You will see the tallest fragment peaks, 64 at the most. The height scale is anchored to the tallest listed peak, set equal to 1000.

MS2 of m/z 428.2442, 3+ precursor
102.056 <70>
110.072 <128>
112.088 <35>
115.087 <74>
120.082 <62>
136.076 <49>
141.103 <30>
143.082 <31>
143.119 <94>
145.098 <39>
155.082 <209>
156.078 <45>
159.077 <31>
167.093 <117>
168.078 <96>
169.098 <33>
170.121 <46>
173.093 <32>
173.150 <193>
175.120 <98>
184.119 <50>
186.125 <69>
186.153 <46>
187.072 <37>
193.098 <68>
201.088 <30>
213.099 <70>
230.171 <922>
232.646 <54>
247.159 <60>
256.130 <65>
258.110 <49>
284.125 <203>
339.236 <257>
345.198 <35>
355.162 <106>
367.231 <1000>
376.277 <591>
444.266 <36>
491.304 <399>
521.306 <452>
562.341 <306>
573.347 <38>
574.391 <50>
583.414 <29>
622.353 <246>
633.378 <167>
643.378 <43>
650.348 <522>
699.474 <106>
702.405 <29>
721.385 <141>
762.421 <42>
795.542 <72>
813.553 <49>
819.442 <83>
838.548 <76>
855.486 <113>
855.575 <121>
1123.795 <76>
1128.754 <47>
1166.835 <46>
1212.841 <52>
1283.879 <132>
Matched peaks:
mz,ion
102.056,imm E
110.072,imm H
115.087,int AA-28
143.082,int AA
155.082,int PG
159.077,int GE-28
173.093,int EA-28
184.119,b1^2
187.072,int GE
201.088,int EA
230.171,intact tag
232.646,b2^2
258.110,int GEA
284.125,int PGE
339.236,a1
355.162,int PGEA
367.231,b1
376.277,y1
491.304,y2
521.306,b3
562.341,y3
622.353,a4
633.378,y4
650.348,b4
721.385,b5
762.421,y5
819.442,y6
First choice: [TMT6plex]-HPGEAADK[TMT6plex] - 99%
PTMs: a TMT 6/10/11-plex tag on the N-terminus and a TMT 6/10/11-plex tag on K8
Chemical formula: C50[13C]8H93N13[15N]2O17
Calculated mass: 1281.7083 Da
Precursor mass error: +1.9 ppm
Matched intensity: 72%
Cleavages seen: 7 of 7
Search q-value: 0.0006
Protein: Glutamine synthetase (glnA1, Q0K990)
Protein positions: 390-397
Taxon: Cupriavidus necator
Measured neutral mass: 1281.711 Da
Order not fixed by the main ion series: none

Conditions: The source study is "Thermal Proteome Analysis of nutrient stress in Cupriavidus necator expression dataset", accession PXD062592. In terms of species, the sample is from Cupriavidus necator H16. Recorded for this sample: strain: H16; material: cells. Digestion protease: trypsin. MS used: Q Exactive. Peaks come from MaxQuant's processed lists, in which most multiply charged fragments are given as 1+.